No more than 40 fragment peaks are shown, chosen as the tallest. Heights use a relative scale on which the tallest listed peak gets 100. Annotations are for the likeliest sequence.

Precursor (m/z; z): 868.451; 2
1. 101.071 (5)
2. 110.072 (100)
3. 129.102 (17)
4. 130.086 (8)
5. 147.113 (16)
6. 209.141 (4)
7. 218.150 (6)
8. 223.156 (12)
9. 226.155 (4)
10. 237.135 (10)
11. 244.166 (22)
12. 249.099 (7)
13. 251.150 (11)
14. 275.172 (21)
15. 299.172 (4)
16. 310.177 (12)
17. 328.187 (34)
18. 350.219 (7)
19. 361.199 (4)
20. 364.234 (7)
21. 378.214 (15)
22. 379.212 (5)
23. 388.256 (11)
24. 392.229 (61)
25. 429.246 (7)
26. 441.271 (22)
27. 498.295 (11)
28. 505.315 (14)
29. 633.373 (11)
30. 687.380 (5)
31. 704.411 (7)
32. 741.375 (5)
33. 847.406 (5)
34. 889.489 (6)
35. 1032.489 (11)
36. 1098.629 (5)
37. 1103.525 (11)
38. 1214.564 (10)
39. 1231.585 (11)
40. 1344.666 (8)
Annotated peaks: immonium H = 110.072 | b3 = 392.229 | y3 = 275.172 | y1-H2O = 129.102 | y1 = 147.113 | b4 = 505.315 | internal-HI-CO = 223.156 | y12 = 1231.585 | b5 = 633.373 | y11 = 1103.525 | y10 = 1032.489 | internal-HI = 251.150 | y4 = 388.256 | y12-NH3 = 1214.564 | internal-VH = 237.135 | y1-NH3 = 130.086 | y13 = 1344.666 | a3 = 364.234 | b6 = 704.411 | internal-VHI = 350.219 | y2 = 218.150 | b8 = 889.489 | internal-HIQ = 379.212 | y8 = 847.406 | y7 = 687.380 | immonium Q = 101.071 | y14 2+ = 741.375 | internal-VH-CO = 209.141 | internal-QIG = 299.172
Possible sequences: {"[Acetyl]-IVHIQAGQC[Carbamidomethyl]GNQIGAK": "50%", "[Acetyl]-IVHLQAGQC[Carbamidomethyl]GNQIGAK": "50%"}
Precursor neutral mass: 1734.887 Da

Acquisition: The sample material stems from Homo sapiens. Sample details: run type: fraction series; material: post-mortem brain tissue; clinical group: dementia; fraction: ERLIC fraction 04. MS/MS fragmentation: HCD.